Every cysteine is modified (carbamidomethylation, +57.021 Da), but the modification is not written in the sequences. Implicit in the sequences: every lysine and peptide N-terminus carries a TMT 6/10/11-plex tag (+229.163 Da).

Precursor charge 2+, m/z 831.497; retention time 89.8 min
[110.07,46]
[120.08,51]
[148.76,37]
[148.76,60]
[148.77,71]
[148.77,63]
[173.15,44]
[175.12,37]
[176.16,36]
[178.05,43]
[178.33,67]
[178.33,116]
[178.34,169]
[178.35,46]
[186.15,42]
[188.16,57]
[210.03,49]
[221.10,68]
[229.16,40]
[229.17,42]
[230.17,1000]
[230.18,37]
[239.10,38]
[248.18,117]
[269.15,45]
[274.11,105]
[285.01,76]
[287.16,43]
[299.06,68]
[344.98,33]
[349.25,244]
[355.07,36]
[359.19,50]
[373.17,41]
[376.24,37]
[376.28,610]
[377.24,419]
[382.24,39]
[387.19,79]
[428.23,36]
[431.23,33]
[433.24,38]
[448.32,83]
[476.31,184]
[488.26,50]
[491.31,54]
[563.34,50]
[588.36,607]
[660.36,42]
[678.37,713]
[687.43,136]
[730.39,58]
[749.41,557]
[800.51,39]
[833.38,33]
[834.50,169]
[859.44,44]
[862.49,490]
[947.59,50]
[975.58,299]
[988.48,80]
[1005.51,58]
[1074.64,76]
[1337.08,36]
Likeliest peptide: FVSDALLVPDK
P(correct): 0.99
Modified residues: only the fixed ones
Calculated mass: 1660.9806 Da
Matched intensity: 73%
Bonds covered: 10 of 10
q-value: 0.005
Termini: one end was not made by the enzyme
Peak annotations: {"cleaved tag": 230.17, "b4": 678.37, "y1": 376.28, "y3": 588.36, "b5": 749.41, "b6": 862.49, "b1": 377.24, "b7": 975.58, "a1": 349.25, "b2": 476.31, "a6": 834.50, "y4": 687.43, "int SDA": 274.11, "a2": 448.32, "int SDAL": 387.19, "b8": 1074.64, "y2": 491.31, "Imm-F": 120.08, "a7": 947.59, "b3": 563.34, "b4-H2O": 660.36, "int VSDA": 373.17, "y5": 800.51}

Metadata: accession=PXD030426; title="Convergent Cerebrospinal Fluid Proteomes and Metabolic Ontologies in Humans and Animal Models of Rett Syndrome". The study's record names Homo sapiens and Rattus norvegicus. Protease for the digest: trypsin. Instrument: Orbitrap Fusion Lumos (fragmentation by HCD).